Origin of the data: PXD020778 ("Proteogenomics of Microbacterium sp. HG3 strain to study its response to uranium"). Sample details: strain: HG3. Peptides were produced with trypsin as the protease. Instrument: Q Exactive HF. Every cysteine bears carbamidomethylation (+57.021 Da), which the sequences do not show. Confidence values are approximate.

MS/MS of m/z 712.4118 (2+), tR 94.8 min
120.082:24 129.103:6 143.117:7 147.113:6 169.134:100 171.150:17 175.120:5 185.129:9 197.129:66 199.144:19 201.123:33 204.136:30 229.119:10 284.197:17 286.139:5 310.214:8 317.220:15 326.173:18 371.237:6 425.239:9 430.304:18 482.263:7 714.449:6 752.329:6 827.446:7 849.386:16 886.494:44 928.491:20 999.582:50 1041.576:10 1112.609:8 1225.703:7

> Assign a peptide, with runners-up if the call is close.
DLPVLGDGQVLLGK - 0.99

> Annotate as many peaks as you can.
999.582 -> y10, 886.494 -> y9, 201.123 -> a2, 204.136 -> y2, 326.173 -> b3, 430.304 -> y4, 284.197 -> int. LLG, 317.220 -> y3, 229.119 -> b2, 425.239 -> b4, 310.214 -> int. LPV, 482.263 -> int. PVLGD, 147.113 -> y1, 714.449 -> y7, 129.103 -> y1-H2O, 286.139 -> int. LGD

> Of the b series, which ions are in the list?
b2, b3 and b4.

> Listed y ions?
y1, y2, y3, y4, y7, y9 and y10.

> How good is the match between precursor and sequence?
Taking 712.4114 as the calculated m/z, the error equals +0.6 ppm.